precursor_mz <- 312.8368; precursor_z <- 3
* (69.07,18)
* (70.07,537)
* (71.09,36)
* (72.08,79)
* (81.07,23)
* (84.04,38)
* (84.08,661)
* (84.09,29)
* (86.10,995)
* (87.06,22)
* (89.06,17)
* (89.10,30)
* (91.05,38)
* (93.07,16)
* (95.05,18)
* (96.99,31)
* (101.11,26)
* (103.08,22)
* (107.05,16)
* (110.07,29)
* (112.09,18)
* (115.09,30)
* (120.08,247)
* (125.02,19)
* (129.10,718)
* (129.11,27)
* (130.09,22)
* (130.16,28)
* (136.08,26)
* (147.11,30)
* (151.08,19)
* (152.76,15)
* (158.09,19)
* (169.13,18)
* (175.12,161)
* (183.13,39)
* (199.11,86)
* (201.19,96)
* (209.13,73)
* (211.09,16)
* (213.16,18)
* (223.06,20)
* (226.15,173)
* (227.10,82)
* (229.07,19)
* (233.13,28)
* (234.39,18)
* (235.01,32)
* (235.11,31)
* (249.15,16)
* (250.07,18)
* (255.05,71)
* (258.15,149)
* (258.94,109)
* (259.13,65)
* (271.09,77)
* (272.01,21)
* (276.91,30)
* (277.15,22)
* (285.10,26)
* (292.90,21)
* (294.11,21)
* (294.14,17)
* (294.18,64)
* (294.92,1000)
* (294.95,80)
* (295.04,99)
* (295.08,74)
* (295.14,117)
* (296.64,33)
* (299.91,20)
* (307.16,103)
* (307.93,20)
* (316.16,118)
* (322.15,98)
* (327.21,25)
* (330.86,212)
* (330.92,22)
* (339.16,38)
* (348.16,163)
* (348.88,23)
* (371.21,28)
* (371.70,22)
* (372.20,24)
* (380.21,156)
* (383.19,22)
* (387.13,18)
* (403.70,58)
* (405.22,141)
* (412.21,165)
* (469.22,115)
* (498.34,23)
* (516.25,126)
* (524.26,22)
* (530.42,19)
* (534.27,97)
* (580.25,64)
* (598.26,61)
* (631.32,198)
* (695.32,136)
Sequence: LKPEFM[Oxidation]R
Confidence: high, 99%
Alternative assignments: none
PTMs: oxidation on M6
Calculated monoisotopic mass: 935.4899 Da
Cleavages seen: 6 of 6
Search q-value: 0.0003
Measured neutral mass: 935.489 Da
Stretches of unproven order: none
Peak assignments: Imm-L/I (86.10); Imm-K-NH3 (84.08); Imm-P (70.07); Imm-F (120.08); y5-CH4SO (631.32); y6^2 (412.21); y5^2 (348.16); y1 (175.12); y6-CH4SO^2 (380.21); y2-CH4SO (258.15); y3-CH4SO (405.22); y5 (695.32); y5-CH4SO^2 (316.16); y3 (469.22); precursor-NH3^3 (307.16); y2 (322.15); y4-CH4SO (534.27); y4-H2O (580.25); y4 (598.26); y6-NH3^2 (403.70); Imm-E-H2O (84.04); y5-H2O^2 (339.16); y3^2 (235.11); Imm-K (101.11); y1-NH3 (158.09); Imm-R-NH3 (112.09)

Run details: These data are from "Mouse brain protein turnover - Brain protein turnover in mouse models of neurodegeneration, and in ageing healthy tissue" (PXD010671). This one is from Mus musculus. Experimental condition: medium: heavy lysine (13C6-lysine) diet. Proteolysis was carried out with trypsin. Instrument used: Q Exactive. Fragmentation used: HCD.